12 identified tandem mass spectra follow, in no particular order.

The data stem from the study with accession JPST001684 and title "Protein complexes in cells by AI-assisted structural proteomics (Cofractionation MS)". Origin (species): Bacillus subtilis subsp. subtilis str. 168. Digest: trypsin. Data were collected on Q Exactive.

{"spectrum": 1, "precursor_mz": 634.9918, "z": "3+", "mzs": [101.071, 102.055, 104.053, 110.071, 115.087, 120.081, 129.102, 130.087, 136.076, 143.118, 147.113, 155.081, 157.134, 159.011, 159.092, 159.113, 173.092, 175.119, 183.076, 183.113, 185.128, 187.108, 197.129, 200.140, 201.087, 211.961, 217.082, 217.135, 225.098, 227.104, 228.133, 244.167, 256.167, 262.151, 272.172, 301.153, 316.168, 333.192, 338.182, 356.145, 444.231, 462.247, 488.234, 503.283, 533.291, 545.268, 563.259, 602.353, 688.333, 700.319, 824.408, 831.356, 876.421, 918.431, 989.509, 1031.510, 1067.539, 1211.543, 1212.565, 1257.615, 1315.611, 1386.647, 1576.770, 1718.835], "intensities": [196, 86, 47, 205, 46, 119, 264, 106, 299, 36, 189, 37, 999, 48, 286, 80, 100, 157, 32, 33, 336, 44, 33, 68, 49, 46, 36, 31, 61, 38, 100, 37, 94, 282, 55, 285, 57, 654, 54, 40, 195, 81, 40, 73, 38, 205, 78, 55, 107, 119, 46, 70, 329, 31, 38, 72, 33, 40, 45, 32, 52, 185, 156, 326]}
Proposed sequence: AIAAYTPREELPEEWK (90%)
Calculated mass: 1901.9523 Da | Taxon: Bacillus subtilis | Observed mass: 1901.954 Da | Order taken from the database: A1-I2, Y5-L11, P12-E14
Peak annotations: immonium E 102.055, y1-H2O 129.102, y1-NH3 130.087, immonium Y 136.076, y1 147.113, a2 157.134, immonium W 159.092, b2 185.128, int. PE 227.104, b3 256.167, y2-NH3 316.168, y2 333.192, int. PEE 356.145, y3-H2O 444.231, y5 688.333, y13++ 824.408, y12 1576.770, y14 1718.835

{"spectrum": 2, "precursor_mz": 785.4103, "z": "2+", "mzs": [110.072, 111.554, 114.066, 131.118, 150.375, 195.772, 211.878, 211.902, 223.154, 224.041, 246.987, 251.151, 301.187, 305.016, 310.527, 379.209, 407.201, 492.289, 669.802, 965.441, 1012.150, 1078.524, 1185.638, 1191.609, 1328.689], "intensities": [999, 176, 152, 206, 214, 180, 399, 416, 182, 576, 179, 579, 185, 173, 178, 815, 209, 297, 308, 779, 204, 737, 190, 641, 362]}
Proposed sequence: IQHLIQEYQQGGR (90%)
Calculated mass: 1568.8059 Da | Taxon: Bacillus subtilis | Observed mass: 1568.806 Da | Order taken from the database: I1-H3, Q6-R13
Peak annotations: immonium H 110.072, int. HL-CO 223.154, int. HL 251.151, b3 379.209, b4 492.289, y8 965.441, y9 1078.524, y10 1191.609

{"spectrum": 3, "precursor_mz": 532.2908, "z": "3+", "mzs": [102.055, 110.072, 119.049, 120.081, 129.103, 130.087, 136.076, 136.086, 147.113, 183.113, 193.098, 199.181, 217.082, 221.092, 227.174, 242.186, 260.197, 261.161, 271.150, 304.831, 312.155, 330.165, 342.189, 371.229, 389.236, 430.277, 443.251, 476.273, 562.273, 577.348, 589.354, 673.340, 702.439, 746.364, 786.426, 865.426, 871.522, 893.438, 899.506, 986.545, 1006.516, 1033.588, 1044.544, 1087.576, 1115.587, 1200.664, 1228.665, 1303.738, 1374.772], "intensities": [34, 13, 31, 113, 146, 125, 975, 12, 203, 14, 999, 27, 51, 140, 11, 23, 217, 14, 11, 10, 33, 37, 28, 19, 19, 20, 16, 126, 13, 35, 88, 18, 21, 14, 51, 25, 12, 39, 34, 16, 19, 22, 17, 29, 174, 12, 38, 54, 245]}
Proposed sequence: GYANRPSFLISEIK (99%)
Calculated mass: 1593.8515 Da | Taxon: Bacillus subtilis | Observed mass: 1593.851 Da | Order taken from the database: G1-Y2, N4-R5
Peak annotations: immonium E 102.055, immonium F 120.081, y1-H2O 129.103, y1-NH3 130.087, immonium Y 136.076, y1 147.113, a2 193.098, int. LI-CO 199.181, int. SE 217.082, b2 221.092, int. LI 227.174, y2-H2O 242.186, y2 260.197, int. FL 261.161, int. NR 271.150, b6++ 330.165, int. ANR 342.189, y3-H2O 371.229, y3 389.236, int. LISE 443.251, y4 476.273, b5 562.273, y5 589.354, y6 702.439, b7 746.364, b8 893.438, b9 1006.516, y9 1033.588, y11 1303.738, y12 1374.772

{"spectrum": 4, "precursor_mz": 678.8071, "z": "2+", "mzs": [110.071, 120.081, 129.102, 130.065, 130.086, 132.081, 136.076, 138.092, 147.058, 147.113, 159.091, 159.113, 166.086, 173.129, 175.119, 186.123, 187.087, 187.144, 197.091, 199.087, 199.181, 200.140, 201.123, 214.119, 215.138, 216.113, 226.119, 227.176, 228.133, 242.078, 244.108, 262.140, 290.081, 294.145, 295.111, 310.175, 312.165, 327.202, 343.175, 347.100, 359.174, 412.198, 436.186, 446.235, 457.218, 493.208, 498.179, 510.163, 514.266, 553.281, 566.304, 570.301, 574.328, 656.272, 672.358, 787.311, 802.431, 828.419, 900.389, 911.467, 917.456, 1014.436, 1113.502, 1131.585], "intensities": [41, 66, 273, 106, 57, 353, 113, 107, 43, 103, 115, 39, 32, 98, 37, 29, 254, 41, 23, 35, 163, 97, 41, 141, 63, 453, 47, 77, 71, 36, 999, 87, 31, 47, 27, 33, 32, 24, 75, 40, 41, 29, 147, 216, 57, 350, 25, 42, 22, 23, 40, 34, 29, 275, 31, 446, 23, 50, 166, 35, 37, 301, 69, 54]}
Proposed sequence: GWVNIMYGC[+71.0371]DK (90%)
Taxon: Bacillus subtilis | Observed mass: 1355.600 Da
Peak annotations: y1-H2O 129.102, y1-NH3 130.086, immonium Y 136.076, y1 147.113, immonium W 159.091, int. VN-CO 186.123, int. NI-CO 200.140, int. VN 214.119, a2 216.113, int. NI 228.133, b2 244.108, y2 262.140, int. C[+71.0371]D 290.081, int. MY 295.111, int. VNI 327.202, b3 343.175, int. GC[+71.0371]D 347.100, int. NIM 359.174, y3 436.186, b4 457.218, y4 493.208, int. YGC[+71.0371]D 510.163, b5-NH3 553.281, b5 570.301, y5 656.272, y6 787.311, y7 900.389, y8 1014.436, y9 1113.502

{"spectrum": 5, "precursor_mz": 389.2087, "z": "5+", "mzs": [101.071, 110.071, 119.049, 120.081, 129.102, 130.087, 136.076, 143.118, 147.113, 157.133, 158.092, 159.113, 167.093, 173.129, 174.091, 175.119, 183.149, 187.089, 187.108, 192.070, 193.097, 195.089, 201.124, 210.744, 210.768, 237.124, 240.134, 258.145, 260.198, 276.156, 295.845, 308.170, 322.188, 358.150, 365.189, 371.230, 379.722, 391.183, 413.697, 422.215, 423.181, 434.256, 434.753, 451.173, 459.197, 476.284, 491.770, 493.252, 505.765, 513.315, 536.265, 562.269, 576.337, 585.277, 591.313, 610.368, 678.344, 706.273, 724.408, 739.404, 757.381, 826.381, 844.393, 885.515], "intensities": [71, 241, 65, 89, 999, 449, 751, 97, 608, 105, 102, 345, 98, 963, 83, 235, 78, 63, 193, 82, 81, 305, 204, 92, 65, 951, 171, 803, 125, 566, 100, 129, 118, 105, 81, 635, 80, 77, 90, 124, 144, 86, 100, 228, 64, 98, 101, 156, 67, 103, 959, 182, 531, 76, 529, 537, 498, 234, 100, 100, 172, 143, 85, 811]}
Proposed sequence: TYGHLNASVNPLRKDEK (90%)
Calculated mass: 1941.0068 Da | Taxon: Bacillus subtilis | Observed mass: 1941.007 Da | Order taken from the database: T1-H4, L5-S8, V9-N10, P11-K14
Peak annotations: immonium H 110.071, y1-H2O 129.102, y1-NH3 130.087, immonium Y 136.076, y1 147.113, y3-H2O++ 187.089, a2 237.124, y2-H2O 258.145, y2 276.156, y7+++ 295.845, int. GHL 308.170, int. YGH 358.150, y3 391.183, b8-H2O++ 413.697, int. GHLN 422.215, y7-H2O++ 434.256, y7-NH3++ 434.753, b4 459.197, y8-NH3++ 491.770, int. LRKD 513.315, int. PLRKD 610.368, b8-H2O 826.381, b8 844.393, y7 885.515

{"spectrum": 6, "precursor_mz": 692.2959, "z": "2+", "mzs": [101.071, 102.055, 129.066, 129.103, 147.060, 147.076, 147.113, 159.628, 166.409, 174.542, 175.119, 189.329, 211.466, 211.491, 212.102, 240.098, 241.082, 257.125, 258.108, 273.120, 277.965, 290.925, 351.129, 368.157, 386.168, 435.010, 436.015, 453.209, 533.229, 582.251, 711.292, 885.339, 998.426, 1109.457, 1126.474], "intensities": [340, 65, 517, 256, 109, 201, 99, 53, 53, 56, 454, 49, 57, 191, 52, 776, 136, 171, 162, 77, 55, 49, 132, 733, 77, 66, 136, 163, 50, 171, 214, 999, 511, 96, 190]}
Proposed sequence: EQQLC[+71.0371]EEYDR (90%)
Taxon: Bacillus subtilis | Observed mass: 1382.577 Da
Peak annotations: immonium Q 101.071, a1 102.055, y1 175.119, b2-H2O 240.098, b2-NH3 241.082, int. QQ 257.125, b2 258.108, y2-NH3 273.120, b3-H2O 368.157, b3 386.168, y3 453.209, y4 582.251, y5 711.292, y6 885.339, y7 998.426, y8-NH3 1109.457, y8 1126.474

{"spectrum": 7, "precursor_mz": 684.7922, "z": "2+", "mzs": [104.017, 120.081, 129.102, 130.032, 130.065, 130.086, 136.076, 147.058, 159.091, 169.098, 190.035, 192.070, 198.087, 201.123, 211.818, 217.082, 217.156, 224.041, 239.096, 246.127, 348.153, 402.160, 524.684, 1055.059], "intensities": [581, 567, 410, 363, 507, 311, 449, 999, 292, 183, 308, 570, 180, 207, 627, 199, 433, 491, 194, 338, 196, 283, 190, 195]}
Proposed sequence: DTGQDSC[+71.0371]LSC[+71.0371]VV (90%)
Taxon: Bacillus subtilis | Observed mass: 1367.570 Da
Peak annotations: b2 217.082, y2 217.156, b4 402.160

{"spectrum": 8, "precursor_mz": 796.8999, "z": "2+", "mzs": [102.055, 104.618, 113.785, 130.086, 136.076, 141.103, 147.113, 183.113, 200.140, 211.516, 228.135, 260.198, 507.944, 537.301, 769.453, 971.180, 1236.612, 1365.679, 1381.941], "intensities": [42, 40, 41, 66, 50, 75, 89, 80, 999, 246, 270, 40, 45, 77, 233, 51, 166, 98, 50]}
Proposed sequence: NIEGGEQSQLNYLK (90%)
Calculated mass: 1591.7842 Da | Taxon: Bacillus subtilis | Observed mass: 1591.785 Da | Order taken from the database: N1-I2, G4-L10, N11-Y12
Peak annotations: immonium E 102.055, y1-NH3 130.086, immonium Y 136.076, y1 147.113, a2 200.140, b2 228.135, y2 260.198, y4 537.301, y11 1236.612, y12 1365.679

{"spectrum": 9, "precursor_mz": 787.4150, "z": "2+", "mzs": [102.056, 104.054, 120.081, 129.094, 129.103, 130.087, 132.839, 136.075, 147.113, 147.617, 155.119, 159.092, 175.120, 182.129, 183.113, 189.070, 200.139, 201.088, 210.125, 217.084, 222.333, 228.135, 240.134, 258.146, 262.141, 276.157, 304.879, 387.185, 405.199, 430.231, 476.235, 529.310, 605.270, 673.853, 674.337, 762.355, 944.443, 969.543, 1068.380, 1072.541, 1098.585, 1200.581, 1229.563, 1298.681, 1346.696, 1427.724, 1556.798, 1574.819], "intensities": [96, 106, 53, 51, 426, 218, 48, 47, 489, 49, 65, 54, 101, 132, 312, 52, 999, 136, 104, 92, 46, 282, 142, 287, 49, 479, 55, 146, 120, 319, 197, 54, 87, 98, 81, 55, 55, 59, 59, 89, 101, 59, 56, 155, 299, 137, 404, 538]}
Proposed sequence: QVPFRELVEAEEK (99%)
Calculated mass: 1572.8148 Da | Taxon: Bacillus subtilis | Observed mass: 1572.815 Da | Order taken from the database: Q1-V2, P3-V8
Peak annotations: immonium E 102.056, immonium F 120.081, y1-H2O 129.103, y1-NH3 130.087, y1 147.113, a2 200.139, int. EA 201.088, b2-H2O 210.125, b2 228.135, y2-H2O 258.146, y2 276.157, y3-H2O 387.185, y3 405.199, y4 476.235, y5 605.270, y11++ 673.853, b8 969.543, b9 1098.585, b11 1298.681, y11 1346.696, b12 1427.724

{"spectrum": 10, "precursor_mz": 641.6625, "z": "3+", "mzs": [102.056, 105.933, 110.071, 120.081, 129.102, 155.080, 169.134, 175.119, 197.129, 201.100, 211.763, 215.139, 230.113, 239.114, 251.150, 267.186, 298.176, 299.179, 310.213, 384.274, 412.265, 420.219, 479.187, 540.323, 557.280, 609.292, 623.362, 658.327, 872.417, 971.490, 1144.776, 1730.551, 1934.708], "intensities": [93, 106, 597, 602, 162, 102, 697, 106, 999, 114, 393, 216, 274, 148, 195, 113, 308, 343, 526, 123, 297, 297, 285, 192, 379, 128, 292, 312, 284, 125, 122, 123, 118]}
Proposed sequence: QETHLPVFVDVTHSTGR (90%)
Calculated mass: 1921.9646 Da | Taxon: Bacillus subtilis | Observed mass: 1921.966 Da | Order taken from the database: Q1-L5, P6-F8, D10-V11, S14-G16
Peak annotations: immonium E 102.056, immonium H 110.071, immonium F 120.081, y1 175.119, a2 230.113, int. LPV 310.213, y4 420.219, b4-NH3 479.187, y5 557.280, b5 609.292, y6 658.327, y8 872.417, y9 971.490

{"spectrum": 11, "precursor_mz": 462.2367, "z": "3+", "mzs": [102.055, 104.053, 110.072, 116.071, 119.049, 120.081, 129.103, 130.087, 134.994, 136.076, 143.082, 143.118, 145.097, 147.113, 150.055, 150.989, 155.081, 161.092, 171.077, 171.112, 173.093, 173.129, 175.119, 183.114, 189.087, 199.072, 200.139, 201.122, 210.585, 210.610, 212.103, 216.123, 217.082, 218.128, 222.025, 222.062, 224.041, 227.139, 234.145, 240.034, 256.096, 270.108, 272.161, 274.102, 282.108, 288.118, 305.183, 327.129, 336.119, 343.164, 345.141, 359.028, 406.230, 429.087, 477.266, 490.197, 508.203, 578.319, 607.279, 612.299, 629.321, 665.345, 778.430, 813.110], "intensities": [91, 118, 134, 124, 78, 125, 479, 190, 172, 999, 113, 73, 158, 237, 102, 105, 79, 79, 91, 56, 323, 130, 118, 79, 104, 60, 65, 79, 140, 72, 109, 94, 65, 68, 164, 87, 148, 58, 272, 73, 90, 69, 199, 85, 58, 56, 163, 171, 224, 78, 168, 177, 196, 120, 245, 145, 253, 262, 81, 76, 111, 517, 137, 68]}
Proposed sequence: YGDTAVLSTATASK (99%)
Calculated mass: 1383.6882 Da | Taxon: Bacillus subtilis | Observed mass: 1383.688 Da | Order taken from the database: Y1-D3, T4-A5
Peak annotations: y1-H2O 129.103, y1-NH3 130.087, immonium Y 136.076, int. AV-CO 143.118, int. TA-CO 145.097, y1 147.113, int. TA-H2O 155.081, int. ST-CO 161.092, int. ST-H2O 171.077, int. AV 171.112, int. TA 173.093, int. LS-CO 173.129, int. LS-H2O 183.114, int. ST 189.087, int. DT-H2O 199.072, int. LS 201.122, int. DT 217.082, y2 234.145, int. DTA-H2O 270.108, int. TAV 272.161, int. GDT 274.102, int. DTA 288.118, y3 305.183, b3 336.119, int. GDTA 345.141, y4 406.230, y5 477.266, b5-H2O 490.197, b5 508.203, y6 578.319, y7 665.345, y8 778.430

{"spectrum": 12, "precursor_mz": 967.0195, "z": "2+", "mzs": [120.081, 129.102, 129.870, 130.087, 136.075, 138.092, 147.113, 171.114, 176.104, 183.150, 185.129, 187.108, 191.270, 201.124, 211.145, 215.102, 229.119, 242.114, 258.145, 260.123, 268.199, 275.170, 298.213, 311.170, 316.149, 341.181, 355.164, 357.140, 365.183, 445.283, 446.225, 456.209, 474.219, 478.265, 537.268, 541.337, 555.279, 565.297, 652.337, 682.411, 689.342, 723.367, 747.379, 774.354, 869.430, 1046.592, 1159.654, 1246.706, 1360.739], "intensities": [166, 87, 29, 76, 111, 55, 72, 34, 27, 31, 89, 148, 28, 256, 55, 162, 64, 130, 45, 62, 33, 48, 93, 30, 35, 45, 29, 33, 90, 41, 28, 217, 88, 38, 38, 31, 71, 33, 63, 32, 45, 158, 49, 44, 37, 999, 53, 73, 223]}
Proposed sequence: DVTGTVNSIPLIASSIMSK (99%)
Calculated mass: 1932.0238 Da | Taxon: Bacillus subtilis | Observed mass: 1932.024 Da | Order taken from the database: D1-V2, G4-T5, P10-I12, M17-S18
Peak annotations: y1-H2O 129.102, y1-NH3 130.087, y1 147.113, int. IP-CO 183.150, int. IA 185.129, a2 187.108, int. VT 201.124, int. IP 211.145, b2 215.102, int. TGT-H2O 242.114, int. VTG 258.145, int. TGT 260.123, int. LIA 298.213, b3 316.149, b4-H2O 355.164, y3 365.183, a5 446.225, b5-H2O 456.209, b5 474.219, y4 478.265, b6-H2O 555.279, y5 565.297, y6 652.337, y7 723.367, b8 774.354, b9-H2O 869.430, y10 1046.592, y11 1159.654, y12 1246.706, y13 1360.739